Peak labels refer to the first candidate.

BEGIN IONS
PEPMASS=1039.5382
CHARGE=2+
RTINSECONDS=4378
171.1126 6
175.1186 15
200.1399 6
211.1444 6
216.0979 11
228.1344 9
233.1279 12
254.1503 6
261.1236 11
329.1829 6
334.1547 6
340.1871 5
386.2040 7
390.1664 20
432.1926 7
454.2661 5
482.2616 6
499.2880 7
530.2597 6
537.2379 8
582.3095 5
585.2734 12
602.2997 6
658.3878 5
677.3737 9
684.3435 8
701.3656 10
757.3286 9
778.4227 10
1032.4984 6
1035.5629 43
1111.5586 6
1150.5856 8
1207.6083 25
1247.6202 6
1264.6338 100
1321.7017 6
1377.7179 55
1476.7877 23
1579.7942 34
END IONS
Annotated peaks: y1 (175.1186), y6 (677.3737), y7 (778.4227), y10 (1035.5629), y11 (1150.5856), y12 (1207.6083), y13 (1264.6338), y14 (1377.7179), y15 (1476.7877), y16 (1579.7942), b2 (171.1126), b4 (386.2040), b5 (499.2880), b6 (602.2997), b7 (701.3656), b3-18 (254.1503), b5-17 (482.2616), b6-17 (585.2734), b7-17 (684.3435), internal NL-28 (200.1399), internal TN (216.0979), internal NL (228.1344), internal ITN (329.1829), internal TNLC (432.1926)
Sequence: GITNLCVIGGDGSLTGANIFR, 99%
Modifications: none
Molecular formula: C89H148N26O29S
Theoretical neutral mass: 2077.0626 Da
Precursor mass error: -0.4 ppm
Intensity explained: 78%
Bonds covered: 12 of 20
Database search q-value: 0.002
Precursor neutral mass: 2077.062 Da
Order taken from the database: G1-I2, T3-N4, G12-L14, G16-F20

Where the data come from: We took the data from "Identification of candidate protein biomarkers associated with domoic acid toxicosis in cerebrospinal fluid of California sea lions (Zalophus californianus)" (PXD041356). The sample was prepared from Zalophus californianus. Proteins were cut into peptides with trypsin. Data acquired on Orbitrap Fusion Lumos.